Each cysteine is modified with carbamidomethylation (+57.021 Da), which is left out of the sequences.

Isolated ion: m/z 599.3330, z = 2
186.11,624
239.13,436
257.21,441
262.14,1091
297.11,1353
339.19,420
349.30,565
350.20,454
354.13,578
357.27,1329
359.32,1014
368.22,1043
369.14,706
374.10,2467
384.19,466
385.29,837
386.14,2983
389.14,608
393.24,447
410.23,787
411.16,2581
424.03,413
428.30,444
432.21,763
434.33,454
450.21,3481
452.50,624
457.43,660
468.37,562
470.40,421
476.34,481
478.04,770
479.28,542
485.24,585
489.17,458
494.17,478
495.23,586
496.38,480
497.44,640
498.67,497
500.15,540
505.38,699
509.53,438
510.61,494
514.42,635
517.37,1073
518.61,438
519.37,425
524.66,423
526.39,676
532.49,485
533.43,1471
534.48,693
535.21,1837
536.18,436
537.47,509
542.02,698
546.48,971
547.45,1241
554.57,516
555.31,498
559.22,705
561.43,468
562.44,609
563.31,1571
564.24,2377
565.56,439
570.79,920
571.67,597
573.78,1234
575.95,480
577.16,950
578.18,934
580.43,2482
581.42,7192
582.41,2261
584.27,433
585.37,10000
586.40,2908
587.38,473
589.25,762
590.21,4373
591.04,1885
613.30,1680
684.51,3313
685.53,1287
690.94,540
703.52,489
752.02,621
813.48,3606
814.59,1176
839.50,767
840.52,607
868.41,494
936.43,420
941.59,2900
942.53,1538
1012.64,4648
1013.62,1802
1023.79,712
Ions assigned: y5 = 585.37 | y9 = 1012.64 | p-H2O²⁺ = 590.21 | y7 = 813.48 | y6 = 684.51 | y5 isotope = 586.40 | y8 = 941.59 | y9 isotope = 1013.62 | b6 = 613.30 | y8 isotope = 942.53 | a4 = 357.27 | y6 isotope = 685.53 | y7 isotope = 814.59 | b4-NH3 = 368.22 | y3 = 359.32 | y10²⁺ = 570.79 | b4 = 385.29 | b8 = 839.50 | b5 = 514.42 | b2 = 186.11 | b3 = 257.21 | b3-H2O = 239.13
Call: GKAQEVPEAIR
Estimated probability: 99%
Modifications: none; Monoisotopic mass: 1196.6513 Da; Mass error: +0.1 ppm; Matched intensity: 39%; Neutral mass: 1196.651 Da; Termini: one end was not made by the enzyme

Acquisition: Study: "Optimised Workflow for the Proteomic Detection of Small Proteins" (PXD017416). The analysed material came from Bacillus subtilis subsp. subtilis str. 168. The sample: strain: 168 trp+; material: cells (intracellular proteins); extract: Arg-C digest; method: LTQ Orbitrap Elite, CID. Fragmented using CID. Fragments were measured at unit resolution, so match them within 0.5 m/z.